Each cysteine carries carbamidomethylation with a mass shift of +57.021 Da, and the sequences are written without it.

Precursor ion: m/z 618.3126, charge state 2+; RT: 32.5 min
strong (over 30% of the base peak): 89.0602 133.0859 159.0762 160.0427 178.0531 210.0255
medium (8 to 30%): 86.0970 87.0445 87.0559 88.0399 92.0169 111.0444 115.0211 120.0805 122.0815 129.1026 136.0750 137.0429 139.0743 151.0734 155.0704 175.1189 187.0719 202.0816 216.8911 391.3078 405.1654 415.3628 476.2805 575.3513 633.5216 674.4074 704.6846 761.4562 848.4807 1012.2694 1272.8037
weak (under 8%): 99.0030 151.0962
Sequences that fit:
1) DANSSSVVSTLR (near certain, 99%)
Calculated mass: 1234.6153 Da
Matched intensity: 23%
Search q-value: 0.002
Neutral mass: 1234.611 Da
Order not shown by the fragments: D1-A2, N3-S4, S9-L11
Peak identities: 86.0970 = L/I immonium; 87.0559 = N immonium; 88.0399 = a1; 159.0762 = a2; 175.1189 = y1; 187.0719 = b2; 476.2805 = y4; 575.3513 = y5; 674.4074 = y6; 761.4562 = y7; 848.4807 = y8

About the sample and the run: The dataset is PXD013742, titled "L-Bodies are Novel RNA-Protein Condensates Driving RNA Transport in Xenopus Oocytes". The sample was prepared from Xenopus laevis. Experimental condition: material: oocyte lysate, cross-linked, size-exclusion void-volume fractions; time: stage II oocyte. The proteins were cleaved with trypsin. Note that the instrument was Q Exactive.